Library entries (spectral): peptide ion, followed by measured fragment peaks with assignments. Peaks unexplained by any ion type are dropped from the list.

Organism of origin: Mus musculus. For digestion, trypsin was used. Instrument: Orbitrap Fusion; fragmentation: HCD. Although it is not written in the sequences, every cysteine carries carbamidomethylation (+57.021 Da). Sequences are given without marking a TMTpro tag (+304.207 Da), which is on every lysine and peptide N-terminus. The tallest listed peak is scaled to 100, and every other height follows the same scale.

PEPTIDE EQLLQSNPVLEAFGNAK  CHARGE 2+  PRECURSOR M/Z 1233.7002
305.217 49 whole tag
434.262 61 b1+
451.325 87 y1+
522.362 55 y2+
562.321 75 b2+
647.409 53 a3+
675.404 100 b3+
693.426 74 y4+
788.491 89 b4+
840.496 30 y5+
911.532 57 y6+
916.547 79 b5+
1003.587 28 b6+
1040.580 31 y7+
1117.622 71 b7+
1153.666 31 y8+
1225.182 31 precursor-NH3++
1349.786 54 y10+
Posterior probability: 99%